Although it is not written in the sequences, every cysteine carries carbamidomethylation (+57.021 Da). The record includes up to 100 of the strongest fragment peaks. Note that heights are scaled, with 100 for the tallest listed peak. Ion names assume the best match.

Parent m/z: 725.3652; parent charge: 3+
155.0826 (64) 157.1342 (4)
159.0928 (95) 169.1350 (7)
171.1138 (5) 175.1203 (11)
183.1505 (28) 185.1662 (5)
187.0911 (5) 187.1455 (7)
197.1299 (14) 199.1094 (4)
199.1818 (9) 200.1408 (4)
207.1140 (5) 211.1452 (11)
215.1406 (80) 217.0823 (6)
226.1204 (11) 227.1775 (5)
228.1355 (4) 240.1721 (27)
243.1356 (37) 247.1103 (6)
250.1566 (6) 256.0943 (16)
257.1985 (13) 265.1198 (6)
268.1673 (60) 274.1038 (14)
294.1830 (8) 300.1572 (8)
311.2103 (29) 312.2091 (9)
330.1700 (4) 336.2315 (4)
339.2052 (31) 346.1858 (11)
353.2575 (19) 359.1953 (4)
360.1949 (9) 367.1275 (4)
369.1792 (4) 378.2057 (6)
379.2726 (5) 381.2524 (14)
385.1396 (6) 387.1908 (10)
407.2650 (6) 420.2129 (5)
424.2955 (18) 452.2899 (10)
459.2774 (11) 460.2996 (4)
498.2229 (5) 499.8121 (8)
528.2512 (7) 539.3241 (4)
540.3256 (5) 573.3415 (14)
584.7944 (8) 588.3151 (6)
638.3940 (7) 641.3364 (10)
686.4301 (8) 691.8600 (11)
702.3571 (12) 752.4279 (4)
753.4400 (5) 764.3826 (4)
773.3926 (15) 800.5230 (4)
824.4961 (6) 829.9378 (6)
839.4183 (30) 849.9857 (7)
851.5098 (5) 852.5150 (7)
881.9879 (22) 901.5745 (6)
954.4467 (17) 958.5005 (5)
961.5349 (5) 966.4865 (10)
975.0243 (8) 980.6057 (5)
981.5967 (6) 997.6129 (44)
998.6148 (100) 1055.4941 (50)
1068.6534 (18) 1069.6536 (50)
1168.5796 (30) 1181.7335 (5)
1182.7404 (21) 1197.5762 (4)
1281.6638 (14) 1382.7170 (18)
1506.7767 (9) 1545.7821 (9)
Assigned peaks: 175.1203 is y1 | 346.1858 is y4 | 588.3151 is y6 | 702.3571 is y7 | 839.4183 is y8 | 420.2129 is y8 2+ | 954.4467 is y9 | 1055.4941 is y10 | 528.2512 is y10 2+ | 1168.5796 is y11 | 584.7944 is y11 2+ | 1281.6638 is y12 | 641.3364 is y12 2+ | 1382.7170 is y13 | 691.8600 is y13 2+ | 1545.7821 is y14 | 773.3926 is y14 2+ | 829.9378 is y15 2+ | 966.4865 is y18 2+ | 243.1356 is b2 | 300.1572 is b3 | 387.1908 is b4 | 764.3826 is y14-H2O 2+ | 369.1792 is b4-H2O | 498.2229 is b5-H2O | 215.1406 is a2 | 359.1953 is a4 | 228.1355 is LGG internal | 256.0943 is EGS-H2O internal | 274.1038 is EGS internal | 330.1700 is SEL internal | 360.1949 is LYT-H2O internal | 378.2057 is LYT internal
Proposed peptides:
  LEGSELYTLITDHNELGGGR: 0.99
PTMs: none
Molecular formula: C93H148N26O34
Error: +4.0 ppm
Intensity explained: 33%
Organism: Bombyx mori
Order taken from the database: L1-E2, E15-L16
Probable second peptide in the scan: GPIIAPTLINVNVK (2+, m/z 724.95): 155.0826 is b2 | 268.1673 is b3 | 381.2524 is b4 | 452.2899 is b5 | 573.3415 is y5 | 686.4301 is y6 | 997.6129 is y9 | 1068.6534 is y10 | 1181.7335 is y11

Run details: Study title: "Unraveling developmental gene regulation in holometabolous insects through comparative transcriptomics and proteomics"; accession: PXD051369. This sample is of Bombyx mori origin. Conditions of this sample: material: whole animal; time: egg, freshly laid (white); stage: egg. Digest: trypsin. Spectra were recorded on Orbitrap Exploris 480 using HCD fragmentation.